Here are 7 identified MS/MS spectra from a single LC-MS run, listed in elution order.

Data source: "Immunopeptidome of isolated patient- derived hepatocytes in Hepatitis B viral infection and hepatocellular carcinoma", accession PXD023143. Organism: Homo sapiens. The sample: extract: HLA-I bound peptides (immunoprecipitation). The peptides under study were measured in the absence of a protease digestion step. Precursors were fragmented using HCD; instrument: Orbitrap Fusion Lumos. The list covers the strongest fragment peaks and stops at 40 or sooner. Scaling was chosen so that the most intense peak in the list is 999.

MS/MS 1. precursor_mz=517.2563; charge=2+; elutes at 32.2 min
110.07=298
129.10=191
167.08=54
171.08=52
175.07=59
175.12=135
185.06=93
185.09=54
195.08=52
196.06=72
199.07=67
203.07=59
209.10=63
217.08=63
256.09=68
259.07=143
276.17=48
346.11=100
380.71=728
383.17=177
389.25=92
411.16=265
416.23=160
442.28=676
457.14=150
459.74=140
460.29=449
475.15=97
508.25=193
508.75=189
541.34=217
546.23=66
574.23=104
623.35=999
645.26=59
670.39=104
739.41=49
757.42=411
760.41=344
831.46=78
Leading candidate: DSAHYALTR, probability 0.99
Peak labels:
110.07=298 <immonium H>
129.10=191 <unknown>
167.08=54 <unknown>
171.08=52 <unknown>
175.07=59 <a2>
175.12=135 <y1>
185.06=93 <b2-H2O>
185.09=54 <unknown>
195.08=52 <unknown>
196.06=72 <unknown>
199.07=67 <unknown>
203.07=59 <b2>
209.10=63 <internal AH>
217.08=63 <unknown>
256.09=68 <b3-H2O>
259.07=143 <unknown>
276.17=48 <y2>
346.11=100 <unknown>
380.71=728 <y6 2+>
383.17=177 <a4>
389.25=92 <y3>
411.16=265 <b4>
416.23=160 <y7 2+>
442.28=676 <y4-H2O>
457.14=150 <unknown>
459.74=140 <y8 2+>
460.29=449 <y4>
475.15=97 <unknown>
508.25=193 <prec-H2O 2+>
508.75=189 <prec-NH3 2+>
541.34=217 <unknown>
546.23=66 <a5>
574.23=104 <b5>
623.35=999 <y5>
645.26=59 <b6>
670.39=104 <unknown>
739.41=49 <unknown>
757.42=411 <unknown>
760.41=344 <y6>
831.46=78 <unknown>

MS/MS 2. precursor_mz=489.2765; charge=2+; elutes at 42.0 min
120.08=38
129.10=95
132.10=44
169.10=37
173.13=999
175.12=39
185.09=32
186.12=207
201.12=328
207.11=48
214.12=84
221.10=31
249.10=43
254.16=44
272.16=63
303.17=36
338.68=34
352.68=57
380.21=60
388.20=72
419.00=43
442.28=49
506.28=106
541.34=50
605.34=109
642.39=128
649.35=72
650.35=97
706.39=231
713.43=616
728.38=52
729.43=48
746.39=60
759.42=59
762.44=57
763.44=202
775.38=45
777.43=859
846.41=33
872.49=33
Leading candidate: TVATVM[Oxidation]ALR, probability 0.99
Peak labels:
120.08=38 <unknown>
129.10=95 <unknown>
132.10=44 <unknown>
169.10=37 <unknown>
173.13=999 <a2>
175.12=39 <y1>
185.09=32 <unknown>
186.12=207 <unknown>
201.12=328 <b2>
207.11=48 <unknown>
214.12=84 <unknown>
221.10=31 <unknown>
249.10=43 <unknown>
254.16=44 <unknown>
272.16=63 <b3>
303.17=36 <y5 2+>
338.68=34 <unknown>
352.68=57 <unknown>
380.21=60 <y7-H2O 2+>
388.20=72 <unknown>
419.00=43 <unknown>
442.28=49 <y4-CH4SO>
506.28=106 <y4>
541.34=50 <y5-CH4SO>
605.34=109 <y5>
642.39=128 <y6-CH4SO>
649.35=72 <unknown>
650.35=97 <unknown>
706.39=231 <y6>
713.43=616 <y7-CH4SO>
728.38=52 <unknown>
729.43=48 <unknown>
746.39=60 <unknown>
759.42=59 <y7-H2O>
762.44=57 <unknown>
763.44=202 <unknown>
775.38=45 <unknown>
777.43=859 <y7>
846.41=33 <unknown>
872.49=33 <unknown>

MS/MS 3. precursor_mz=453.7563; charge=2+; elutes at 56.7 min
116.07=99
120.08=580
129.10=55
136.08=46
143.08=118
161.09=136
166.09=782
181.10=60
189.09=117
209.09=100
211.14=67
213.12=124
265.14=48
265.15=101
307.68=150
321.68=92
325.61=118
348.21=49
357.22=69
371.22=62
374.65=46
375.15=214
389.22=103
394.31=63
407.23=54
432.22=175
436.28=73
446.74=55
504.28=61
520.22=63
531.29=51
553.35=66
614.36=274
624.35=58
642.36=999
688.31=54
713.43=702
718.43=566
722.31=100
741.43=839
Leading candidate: STSRPLVF, probability 0.98
Peak labels:
116.07=99 <unknown>
120.08=580 <immonium F>
129.10=55 <unknown>
136.08=46 <unknown>
143.08=118 <unknown>
161.09=136 <a2>
166.09=782 <y1>
181.10=60 <unknown>
189.09=117 <b2>
209.09=100 <unknown>
211.14=67 <internal PL>
213.12=124 <unknown>
265.14=48 <b5 2+>
265.15=101 <y2>
307.68=150 <y5-NH3 2+>
321.68=92 <b6 2+>
325.61=118 <unknown>
348.21=49 <unknown>
357.22=69 <unknown>
371.22=62 <b7 2+>
374.65=46 <unknown>
375.15=214 <unknown>
389.22=103 <unknown>
394.31=63 <unknown>
407.23=54 <unknown>
432.22=175 <b4>
436.28=73 <unknown>
446.74=55 <unknown>
504.28=61 <unknown>
520.22=63 <unknown>
531.29=51 <unknown>
553.35=66 <unknown>
614.36=274 <y5-NH3>
624.35=58 <b6-H2O>
642.36=999 <b6>
688.31=54 <unknown>
713.43=702 <a7>
718.43=566 <y6>
722.31=100 <unknown>
741.43=839 <b7>

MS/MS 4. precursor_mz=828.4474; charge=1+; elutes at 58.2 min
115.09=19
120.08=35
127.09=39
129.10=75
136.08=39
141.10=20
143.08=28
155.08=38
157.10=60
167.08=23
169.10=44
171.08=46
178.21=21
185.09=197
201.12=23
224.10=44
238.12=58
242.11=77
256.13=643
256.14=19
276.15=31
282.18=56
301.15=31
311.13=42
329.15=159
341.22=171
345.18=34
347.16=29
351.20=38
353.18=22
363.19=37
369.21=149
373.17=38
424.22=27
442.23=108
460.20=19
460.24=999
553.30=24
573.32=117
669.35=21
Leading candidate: SPALPSGSL, probability 0.99
Peak labels:
115.09=19 <unknown>
120.08=35 <unknown>
127.09=39 <unknown>
129.10=75 <unknown>
136.08=39 <unknown>
141.10=20 <internal PA-CO>
143.08=28 <unknown>
155.08=38 <unknown>
157.10=60 <a2>
167.08=23 <unknown>
169.10=44 <internal PA>
171.08=46 <unknown>
178.21=21 <unknown>
185.09=197 <b2>
201.12=23 <y2-H2O>
224.10=44 <internal PSG-H2O>
238.12=58 <unknown>
242.11=77 <internal PSG>
256.13=643 <b3>
256.14=19 <unknown>
276.15=31 <y3>
282.18=56 <internal PAL>
301.15=31 <unknown>
311.13=42 <unknown>
329.15=159 <internal PSGS>
341.22=171 <a4>
345.18=34 <y4-H2O>
347.16=29 <unknown>
351.20=38 <b4-H2O>
353.18=22 <unknown>
363.19=37 <y4>
369.21=149 <b4>
373.17=38 <unknown>
424.22=27 <unknown>
442.23=108 <y5-H2O>
460.20=19 <unknown>
460.24=999 <y5>
553.30=24 <b6>
573.32=117 <y6>
669.35=21 <unknown>

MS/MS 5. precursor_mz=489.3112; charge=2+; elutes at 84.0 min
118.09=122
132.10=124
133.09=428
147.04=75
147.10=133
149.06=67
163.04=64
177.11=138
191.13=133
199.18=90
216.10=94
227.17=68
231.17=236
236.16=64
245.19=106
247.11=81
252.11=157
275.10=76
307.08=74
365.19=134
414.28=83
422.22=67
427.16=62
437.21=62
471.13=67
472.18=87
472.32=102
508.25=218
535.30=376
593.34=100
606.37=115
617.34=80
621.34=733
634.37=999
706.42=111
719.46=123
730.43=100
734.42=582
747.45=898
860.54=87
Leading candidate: NHLGLVLLV, probability 0.99
Peak labels:
118.09=122 <y1>
132.10=124 <unknown>
133.09=428 <unknown>
147.04=75 <unknown>
147.10=133 <unknown>
149.06=67 <unknown>
163.04=64 <unknown>
177.11=138 <unknown>
191.13=133 <unknown>
199.18=90 <internal LL-CO>
216.10=94 <unknown>
227.17=68 <internal LL>
231.17=236 <y2>
236.16=64 <unknown>
245.19=106 <unknown>
247.11=81 <unknown>
252.11=157 <b2>
275.10=76 <unknown>
307.08=74 <unknown>
365.19=134 <b3>
414.28=83 <unknown>
422.22=67 <b4>
427.16=62 <unknown>
437.21=62 <unknown>
471.13=67 <unknown>
472.18=87 <unknown>
472.32=102 <unknown>
508.25=218 <unknown>
535.30=376 <b5>
593.34=100 <unknown>
606.37=115 <a6>
617.34=80 <b6-NH3>
621.34=733 <unknown>
634.37=999 <b6>
706.42=111 <unknown>
719.46=123 <a7>
730.43=100 <b7-NH3>
734.42=582 <unknown>
747.45=898 <b7>
860.54=87 <b8>

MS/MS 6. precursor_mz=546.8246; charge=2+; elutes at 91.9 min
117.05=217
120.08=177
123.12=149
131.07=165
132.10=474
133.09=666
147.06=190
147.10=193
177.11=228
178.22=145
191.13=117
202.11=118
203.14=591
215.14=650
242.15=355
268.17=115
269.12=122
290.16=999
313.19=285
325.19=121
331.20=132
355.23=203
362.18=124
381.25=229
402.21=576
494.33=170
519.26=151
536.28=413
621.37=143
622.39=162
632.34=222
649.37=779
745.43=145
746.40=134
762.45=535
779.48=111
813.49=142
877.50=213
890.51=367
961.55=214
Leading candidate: GPNPGLILQAL, probability 0.99
Peak labels:
117.05=217 <unknown>
120.08=177 <unknown>
123.12=149 <unknown>
131.07=165 <unknown>
132.10=474 <y1>
133.09=666 <unknown>
147.06=190 <unknown>
147.10=193 <unknown>
177.11=228 <unknown>
178.22=145 <unknown>
191.13=117 <unknown>
202.11=118 <unknown>
203.14=591 <y2>
215.14=650 <unknown>
242.15=355 <unknown>
268.17=115 <internal PGL>
269.12=122 <b3>
290.16=999 <unknown>
313.19=285 <y3-H2O>
325.19=121 <unknown>
331.20=132 <y3>
355.23=203 <internal ILQ>
362.18=124 <unknown>
381.25=229 <internal PGLI>
402.21=576 <unknown>
494.33=170 <internal PGLIL>
519.26=151 <b6-NH3>
536.28=413 <b6>
621.37=143 <a7>
622.39=162 <internal PGLILQ>
632.34=222 <b7-NH3>
649.37=779 <b7>
745.43=145 <b8-NH3>
746.40=134 <unknown>
762.45=535 <b8>
779.48=111 <unknown>
813.49=142 <unknown>
877.50=213 <unknown>
890.51=367 <b9>
961.55=214 <b10>

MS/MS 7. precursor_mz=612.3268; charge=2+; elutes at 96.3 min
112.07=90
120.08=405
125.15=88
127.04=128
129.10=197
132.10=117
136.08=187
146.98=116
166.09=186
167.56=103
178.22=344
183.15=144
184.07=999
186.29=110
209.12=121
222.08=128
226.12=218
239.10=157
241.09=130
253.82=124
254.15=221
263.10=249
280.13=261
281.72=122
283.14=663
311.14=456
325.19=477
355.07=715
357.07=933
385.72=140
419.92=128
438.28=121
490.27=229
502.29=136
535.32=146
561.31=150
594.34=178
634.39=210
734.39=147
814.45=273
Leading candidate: FYVPGVAPINF, probability 0.99
Peak labels:
112.07=90 <unknown>
120.08=405 <immonium F>
125.15=88 <unknown>
127.04=128 <unknown>
129.10=197 <unknown>
132.10=117 <unknown>
136.08=187 <immonium Y>
146.98=116 <unknown>
166.09=186 <y1>
167.56=103 <unknown>
178.22=344 <unknown>
183.15=144 <unknown>
184.07=999 <unknown>
186.29=110 <unknown>
209.12=121 <unknown>
222.08=128 <unknown>
226.12=218 <unknown>
239.10=157 <unknown>
241.09=130 <unknown>
253.82=124 <unknown>
254.15=221 <internal VPG>
263.10=249 <y2-NH3>
280.13=261 <y2>
281.72=122 <unknown>
283.14=663 <a2>
311.14=456 <b2>
325.19=477 <internal PIN>
355.07=715 <unknown>
357.07=933 <unknown>
385.72=140 <unknown>
419.92=128 <unknown>
438.28=121 <unknown>
490.27=229 <y4>
502.29=136 <unknown>
535.32=146 <internal PGVAPI>
561.31=150 <y5>
594.34=178 <unknown>
634.39=210 <unknown>
734.39=147 <b7>
814.45=273 <y8>